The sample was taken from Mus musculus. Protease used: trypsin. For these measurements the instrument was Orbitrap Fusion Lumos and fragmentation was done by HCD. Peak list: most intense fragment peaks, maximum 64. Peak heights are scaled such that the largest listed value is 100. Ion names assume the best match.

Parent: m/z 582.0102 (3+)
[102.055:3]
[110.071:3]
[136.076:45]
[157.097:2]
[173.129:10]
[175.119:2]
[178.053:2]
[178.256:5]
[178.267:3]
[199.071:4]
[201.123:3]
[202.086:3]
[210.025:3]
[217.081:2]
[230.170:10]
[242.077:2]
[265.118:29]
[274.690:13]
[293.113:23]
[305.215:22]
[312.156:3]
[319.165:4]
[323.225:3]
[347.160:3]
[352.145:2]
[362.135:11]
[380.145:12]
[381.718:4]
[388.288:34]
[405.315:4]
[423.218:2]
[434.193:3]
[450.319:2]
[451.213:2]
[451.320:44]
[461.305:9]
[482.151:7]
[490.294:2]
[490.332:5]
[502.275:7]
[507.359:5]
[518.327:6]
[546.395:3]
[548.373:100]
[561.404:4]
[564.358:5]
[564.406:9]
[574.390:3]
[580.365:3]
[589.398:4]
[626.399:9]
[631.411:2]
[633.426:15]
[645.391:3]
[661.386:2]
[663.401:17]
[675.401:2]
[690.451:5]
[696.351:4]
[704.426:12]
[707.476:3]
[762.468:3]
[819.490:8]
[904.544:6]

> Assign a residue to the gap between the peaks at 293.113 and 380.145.
Taking the difference yields 87.032, in agreement with serine (S), residue mass 87.032.

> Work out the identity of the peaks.
y1 at 451.320, y2 at 548.373, y2++ at 274.690, y3 at 663.401, y4 at 762.468, y5 at 819.490, y6++ at 626.399, b2 at 293.113, b3 at 380.145, y3-H2O at 645.391, b3-H2O at 362.135, a2 at 265.118, GV internal at 157.097, SL-CO internal at 173.129, ES-H2O internal at 199.071, SL internal at 201.123, ES internal at 217.081, VDP internal at 312.156, K[+304.2071]G internal at 490.332, LK[+304.2071] internal at 546.395, K[+304.2071]GV internal at 589.398, SLK[+304.2071] internal at 633.426, SLK[+304.2071]G internal at 690.451, K[+304.2071]GVD internal at 704.426, imm. E at 102.055, imm. Y at 136.076, cleaved tag at 305.215

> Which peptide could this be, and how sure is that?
{"YESLK[+304.2071]GVDPK[+304.2071]": 0.99}